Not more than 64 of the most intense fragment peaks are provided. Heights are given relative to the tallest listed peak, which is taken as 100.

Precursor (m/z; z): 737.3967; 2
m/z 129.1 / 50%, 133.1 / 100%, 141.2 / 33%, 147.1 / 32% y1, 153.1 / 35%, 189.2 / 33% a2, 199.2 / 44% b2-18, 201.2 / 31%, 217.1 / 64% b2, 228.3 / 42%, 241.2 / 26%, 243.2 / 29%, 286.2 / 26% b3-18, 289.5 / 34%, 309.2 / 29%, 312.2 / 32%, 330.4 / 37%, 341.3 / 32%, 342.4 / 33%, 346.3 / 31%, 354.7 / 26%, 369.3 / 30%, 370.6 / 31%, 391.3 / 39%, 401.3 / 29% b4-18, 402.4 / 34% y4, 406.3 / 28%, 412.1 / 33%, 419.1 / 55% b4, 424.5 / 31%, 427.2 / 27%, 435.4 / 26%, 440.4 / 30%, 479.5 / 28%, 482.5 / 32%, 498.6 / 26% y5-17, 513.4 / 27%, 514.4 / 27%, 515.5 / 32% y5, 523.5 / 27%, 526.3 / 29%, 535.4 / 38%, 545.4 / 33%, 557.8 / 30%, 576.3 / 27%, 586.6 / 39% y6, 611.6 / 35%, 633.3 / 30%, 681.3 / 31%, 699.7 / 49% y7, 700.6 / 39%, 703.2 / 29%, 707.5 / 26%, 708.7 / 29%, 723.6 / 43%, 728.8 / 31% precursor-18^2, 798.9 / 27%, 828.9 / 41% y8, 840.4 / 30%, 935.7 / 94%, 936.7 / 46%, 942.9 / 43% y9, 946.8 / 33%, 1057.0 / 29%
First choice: DTSDINELALALAK
How sure: high
Modifications: none
Error: +4.5 ppm
Share of listed intensity explained: 25%
Cleavages seen: 9 of 13
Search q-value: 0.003
Neutral mass: 1472.779 Da
Residues whose order the peaks leave open: D1-T2, S3-D4, A11-A13

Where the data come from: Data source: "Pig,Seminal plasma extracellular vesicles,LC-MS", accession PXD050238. Source species: Sus scrofa domesticus. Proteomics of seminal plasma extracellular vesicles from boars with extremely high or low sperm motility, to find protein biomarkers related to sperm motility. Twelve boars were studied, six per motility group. Experimental condition: strain: Yorkshire; material: seminal plasma extracellular vesicles; extract: ultracentrifugation-isolated vesicles, urea lysis, FASP trypsin digest. Enzyme used for proteolysis: trypsin. Tandem mass spectra were obtained on Orbitrap Fusion by means of HCD fragmentation. MS2 resolution: low (0.5 m/z tolerance).